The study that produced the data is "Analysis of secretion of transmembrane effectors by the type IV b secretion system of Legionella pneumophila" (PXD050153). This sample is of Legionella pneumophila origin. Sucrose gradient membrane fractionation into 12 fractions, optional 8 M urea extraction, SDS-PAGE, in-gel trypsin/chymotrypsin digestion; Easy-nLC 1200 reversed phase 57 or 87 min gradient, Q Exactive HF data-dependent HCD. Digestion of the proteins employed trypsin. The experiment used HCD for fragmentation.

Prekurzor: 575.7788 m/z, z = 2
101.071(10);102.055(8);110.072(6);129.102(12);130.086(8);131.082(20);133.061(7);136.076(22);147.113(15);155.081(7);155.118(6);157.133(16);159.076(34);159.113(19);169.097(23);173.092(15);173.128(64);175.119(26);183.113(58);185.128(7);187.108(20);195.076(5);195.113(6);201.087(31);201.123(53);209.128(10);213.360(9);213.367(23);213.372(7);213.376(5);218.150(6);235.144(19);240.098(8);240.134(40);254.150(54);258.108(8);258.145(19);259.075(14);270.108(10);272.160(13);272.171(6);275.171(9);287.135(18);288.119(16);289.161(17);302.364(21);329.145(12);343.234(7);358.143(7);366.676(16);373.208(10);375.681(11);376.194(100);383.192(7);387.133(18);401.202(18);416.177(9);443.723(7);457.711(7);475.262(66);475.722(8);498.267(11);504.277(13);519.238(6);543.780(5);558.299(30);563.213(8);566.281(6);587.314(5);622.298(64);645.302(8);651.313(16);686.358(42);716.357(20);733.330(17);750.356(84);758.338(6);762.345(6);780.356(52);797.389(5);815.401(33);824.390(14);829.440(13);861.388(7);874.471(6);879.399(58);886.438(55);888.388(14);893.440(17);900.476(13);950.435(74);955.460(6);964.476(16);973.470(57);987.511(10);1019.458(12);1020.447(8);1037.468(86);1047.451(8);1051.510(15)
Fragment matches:
imm Q: 101.071
imm E: 102.055
internal SA-CO: 131.082
internal SA: 159.076
internal VS-CO: 159.113
internal VS-H2O: 169.097
internal AE-CO: 173.092
a2: 173.128
y1: 175.119
b2-H2O: 183.113
internal VS: 187.108
internal AE: 201.087
b2: 201.123
internal EQ-H2O: 240.098
b3-H2O: 254.150
internal EQ: 258.108
internal SAE-H2O: 270.108
b3: 272.160
internal SAE: 288.119
y2: 289.161
internal AEQ: 329.145
y6-H2O^2: 366.676
a4: 373.208
y6^2: 375.681
y3: 376.194
b4-H2O: 383.192
b4: 401.202
internal SAEQ: 416.177
y8-CH4SO^2: 443.723
y4: 475.262
y8^2: 475.722
y9^2: 519.238
p-CH4SO^2: 543.780
y5-CH4SO: 558.299
y5: 622.298
y6-CH4SO: 686.358
y6-NH3: 733.330
y6: 750.356
b7-NH3: 758.338
y7-CH4SO: 815.401
y7-H2O: 861.388
y7: 879.399
y8-CH4SO: 886.438
y8: 950.435
y9-CH4SO: 973.470
y9-H2O: 1019.458
y9-NH3: 1020.447
y9: 1037.468
Hits:
  ISAEQM[Oxidation]VSNR (99%)
Chemical formula: C45H79N15O18S | Precursor error: -1.5 ppm | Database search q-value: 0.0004 | Source protein: Sn-glycerol-3-phosphate ABC transporter ATP-binding protein UgpC (ugpC, A0A128ZK15) | Neutral mass: 1149.543 Da